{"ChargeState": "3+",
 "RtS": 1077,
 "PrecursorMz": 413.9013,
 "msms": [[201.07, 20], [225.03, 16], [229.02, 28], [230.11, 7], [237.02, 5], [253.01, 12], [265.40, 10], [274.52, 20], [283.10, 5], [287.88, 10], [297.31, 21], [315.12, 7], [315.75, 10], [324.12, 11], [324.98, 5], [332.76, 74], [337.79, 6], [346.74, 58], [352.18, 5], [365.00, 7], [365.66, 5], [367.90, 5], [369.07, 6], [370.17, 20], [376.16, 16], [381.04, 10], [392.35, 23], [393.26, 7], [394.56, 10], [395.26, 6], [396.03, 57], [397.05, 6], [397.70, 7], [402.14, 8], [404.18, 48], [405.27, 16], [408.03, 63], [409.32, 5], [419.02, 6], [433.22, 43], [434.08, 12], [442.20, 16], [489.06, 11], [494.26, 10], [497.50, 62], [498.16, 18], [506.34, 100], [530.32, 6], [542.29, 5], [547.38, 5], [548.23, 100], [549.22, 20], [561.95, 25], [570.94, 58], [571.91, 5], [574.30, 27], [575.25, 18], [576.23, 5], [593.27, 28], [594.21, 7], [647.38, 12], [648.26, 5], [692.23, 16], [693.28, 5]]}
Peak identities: 376.16 = y1 +K[TMT6plex]; 433.22 = y2 +G; 548.23 = y3 +D; 647.38 = y4 +V; 324.12 = y4^2; 442.20 = y6^2 +HV; 506.34 = y7^2 +Q; 570.94 = y8^2 +E; 229.02 = b2 +VE; 494.26 = b4 +QH; 593.27 = b5 +V; 297.31 = b5^2; 692.23 = b6 +V; 346.74 = b6^2; 404.18 = b7^2 +D; 530.32 = y3-18; 201.07 = a2; 408.03 = parent-18^3; 434.08 = y2+i; 549.22 = y3+i; 594.21 = b5+i; 648.26 = y4+i; 693.28 = b6+i
First choice: VEQHVVDGK[TMT6plex]
Est. probability: 99%
Next best: none
Molecular formula: C51[13C]4H91N14[15N]O17 | Theoretical neutral mass: 1238.6822 Da | Error: -0.1 ppm | Bonds covered: 8 of 8 | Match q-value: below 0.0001 | Organism: Homo sapiens | Order taken from the database: none

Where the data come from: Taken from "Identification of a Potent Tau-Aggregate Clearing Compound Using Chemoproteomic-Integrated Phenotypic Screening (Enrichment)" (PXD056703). Taxon: Homo sapiens. Conditions of this sample: strain: SH-SY5Y; material: cell lysate; extract: streptavidin enrichment of probe-labelled proteins. The peptides result from digestion with trypsin. Fragmentation was carried out by CID, with Orbitrap Fusion Lumos as the instrument. Low-resolution MS/MS; allow 0.5 m/z on fragment masses.